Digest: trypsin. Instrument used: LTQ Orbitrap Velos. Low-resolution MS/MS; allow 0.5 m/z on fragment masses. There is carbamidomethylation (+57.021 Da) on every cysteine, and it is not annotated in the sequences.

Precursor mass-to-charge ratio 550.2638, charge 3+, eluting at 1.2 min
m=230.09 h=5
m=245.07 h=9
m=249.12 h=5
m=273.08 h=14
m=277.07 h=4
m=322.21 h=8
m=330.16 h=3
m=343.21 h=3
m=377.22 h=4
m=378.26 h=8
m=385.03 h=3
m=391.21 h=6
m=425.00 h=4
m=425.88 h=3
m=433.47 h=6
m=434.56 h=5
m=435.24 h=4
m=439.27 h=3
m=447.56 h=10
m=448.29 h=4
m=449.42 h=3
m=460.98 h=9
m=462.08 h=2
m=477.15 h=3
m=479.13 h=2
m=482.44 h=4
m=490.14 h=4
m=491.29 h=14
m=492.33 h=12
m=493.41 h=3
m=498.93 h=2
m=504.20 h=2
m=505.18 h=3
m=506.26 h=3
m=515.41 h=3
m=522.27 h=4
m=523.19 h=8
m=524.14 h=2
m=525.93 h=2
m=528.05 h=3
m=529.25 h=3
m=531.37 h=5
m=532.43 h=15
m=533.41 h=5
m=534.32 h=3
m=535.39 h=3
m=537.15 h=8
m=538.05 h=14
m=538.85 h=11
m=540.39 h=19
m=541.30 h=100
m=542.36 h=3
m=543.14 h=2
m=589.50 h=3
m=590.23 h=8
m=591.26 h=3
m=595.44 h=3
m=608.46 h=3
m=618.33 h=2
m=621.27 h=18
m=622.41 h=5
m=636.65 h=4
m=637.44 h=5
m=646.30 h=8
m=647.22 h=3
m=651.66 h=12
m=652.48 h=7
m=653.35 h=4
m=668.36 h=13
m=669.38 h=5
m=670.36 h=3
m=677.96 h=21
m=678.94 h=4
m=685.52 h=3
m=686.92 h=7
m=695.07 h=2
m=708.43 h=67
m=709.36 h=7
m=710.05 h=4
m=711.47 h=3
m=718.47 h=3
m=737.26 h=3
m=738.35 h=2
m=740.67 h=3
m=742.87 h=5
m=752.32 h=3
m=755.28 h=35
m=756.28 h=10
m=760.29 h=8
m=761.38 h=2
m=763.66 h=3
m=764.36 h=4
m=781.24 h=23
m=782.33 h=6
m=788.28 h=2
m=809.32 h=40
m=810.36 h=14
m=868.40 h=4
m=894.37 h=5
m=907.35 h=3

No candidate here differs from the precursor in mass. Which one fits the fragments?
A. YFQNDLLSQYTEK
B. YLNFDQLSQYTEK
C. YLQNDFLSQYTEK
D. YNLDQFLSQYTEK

Candidate B: YLNFDQLSQYTEK. Number of matched b and y ions: 13 for A, 16 for B, 13 for C and 12 for D.

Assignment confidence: confident, 99%
Fragment annotation: 277.07 (b2+), 377.22 (y3+), 447.56 (b7++), 491.29 (b8++), 523.19 (y4-NH3+), 524.14 (y4-NH3+ iso1), 538.05 (b4+), 540.39 (y4+), 668.36 (y5+), 669.38 (y5+ iso1), 755.28 (y6+), 756.28 (y6+ iso1), 781.24 (b6+), 782.33 (b6+ iso1), 868.40 (y7+), 894.37 (b7+)